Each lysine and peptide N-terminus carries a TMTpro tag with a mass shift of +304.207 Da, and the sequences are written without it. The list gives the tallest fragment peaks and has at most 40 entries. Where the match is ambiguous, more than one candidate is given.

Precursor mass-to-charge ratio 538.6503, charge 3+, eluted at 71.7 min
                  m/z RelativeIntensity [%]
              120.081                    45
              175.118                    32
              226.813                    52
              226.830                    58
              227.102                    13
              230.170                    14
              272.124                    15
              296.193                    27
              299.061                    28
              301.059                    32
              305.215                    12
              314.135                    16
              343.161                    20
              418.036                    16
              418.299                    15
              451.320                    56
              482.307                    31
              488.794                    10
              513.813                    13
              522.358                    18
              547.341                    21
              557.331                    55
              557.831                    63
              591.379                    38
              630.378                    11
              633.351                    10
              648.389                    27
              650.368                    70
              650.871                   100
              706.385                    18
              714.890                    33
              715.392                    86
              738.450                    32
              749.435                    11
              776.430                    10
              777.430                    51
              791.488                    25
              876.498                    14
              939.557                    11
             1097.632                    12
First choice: LETEVFGT(-18.01)K (good)
Modifications: dehydration on T8
Chemical formula: C62[13C]14H122N12[15N]4O21
Precursor error: -1.9 ppm
Protein: Putative disulphide-isomerase (Bd1341, Q6MNB8)
Residues: 173-181
What each peak is:
451.320,y1
777.430,b4
120.081,immonium F
591.379,y3
738.450,y4
296.193,y3²⁺
648.389,b3
547.341,b2
418.299,b1
876.498,b5
305.215,cleaved tag
630.378,b3-H2O
749.435,a4

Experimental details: The sample was digested using trypsin. Acquisition instrument: Orbitrap Fusion Lumos.